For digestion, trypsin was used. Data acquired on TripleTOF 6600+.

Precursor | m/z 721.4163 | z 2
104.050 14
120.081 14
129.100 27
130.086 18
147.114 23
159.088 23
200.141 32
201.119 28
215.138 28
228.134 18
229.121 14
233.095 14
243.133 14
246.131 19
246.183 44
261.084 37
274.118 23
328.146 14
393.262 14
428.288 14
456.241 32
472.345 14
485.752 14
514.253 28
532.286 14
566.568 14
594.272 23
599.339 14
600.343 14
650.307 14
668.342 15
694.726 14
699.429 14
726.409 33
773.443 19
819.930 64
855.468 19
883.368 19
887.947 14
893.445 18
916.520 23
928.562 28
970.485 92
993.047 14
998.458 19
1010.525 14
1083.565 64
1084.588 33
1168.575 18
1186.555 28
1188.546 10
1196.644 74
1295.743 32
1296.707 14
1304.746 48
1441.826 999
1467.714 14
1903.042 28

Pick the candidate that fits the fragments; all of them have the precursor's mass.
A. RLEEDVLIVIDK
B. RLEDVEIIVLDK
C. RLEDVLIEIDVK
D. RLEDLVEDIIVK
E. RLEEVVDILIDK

Result: D, RLEDLVEDIIVK. Matched b and y ion counts: 3 for A, 5 for B, 7 for C, 12 for D and 3 for E.

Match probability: 99%
Fragment matches:
y_1-H2O 129.100
y_1-NH3 130.086
y_1 147.114
y_2 246.183
y_4 472.345
b_8^2 485.752
b_4 514.253
b_6 726.409
b_7 855.468
y_8 928.562
b_8 970.485
b_9 1083.565
b_10 1196.644
b_11 1295.743
precursor 1441.826